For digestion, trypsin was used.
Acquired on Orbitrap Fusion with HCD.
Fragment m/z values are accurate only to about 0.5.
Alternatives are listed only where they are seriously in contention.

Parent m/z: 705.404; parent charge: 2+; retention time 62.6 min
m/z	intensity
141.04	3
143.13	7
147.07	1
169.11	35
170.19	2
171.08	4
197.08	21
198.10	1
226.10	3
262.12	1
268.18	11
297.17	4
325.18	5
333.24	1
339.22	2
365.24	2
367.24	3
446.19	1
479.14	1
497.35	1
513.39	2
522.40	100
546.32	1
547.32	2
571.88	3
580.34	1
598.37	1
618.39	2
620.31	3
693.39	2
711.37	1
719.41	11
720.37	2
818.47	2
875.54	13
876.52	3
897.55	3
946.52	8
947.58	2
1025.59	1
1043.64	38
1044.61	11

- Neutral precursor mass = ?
  Applying (m/z − 1.00728) × 2 yields 1408.793 Da.

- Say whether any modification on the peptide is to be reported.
  No modification to report.

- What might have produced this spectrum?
  AVPVPAGVTATIADK
ID confidence: 0.99

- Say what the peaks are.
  [(143.13, "a2"), (147.07, "y1"), (171.08, "b2"), (262.12, "y2"), (268.18, "b3"), (339.22, "a4"), (367.24, "b4"), (513.39, "y11-H2O++"), (522.40, "y11++"), (547.32, "y5"), (571.88, "y12++"), (618.39, "y6"), (620.31, "y13++"), (719.41, "y7"), (720.37, "y7 isotope"), (818.47, "y8"), (875.54, "y9"), (876.52, "y9 isotope"), (1025.59, "y11-H2O"), (1043.64, "y11"), (1044.61, "y11 isotope")]

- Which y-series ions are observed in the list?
  y1, y2, y5, y6, y7, y8, y9, y11, y12 and y13.

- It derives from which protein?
  Large ribosomal subunit protein uL6 (rplF, A0A147ITQ4, Sphingomonas sanguinis), residues 8 to 22.

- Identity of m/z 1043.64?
  The peak at m/z 1043.64 belongs to y11, i.e. the last 11 residues (PAGVTATIADK), charge 1+.

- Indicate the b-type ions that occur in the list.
  b2, b3 and b4.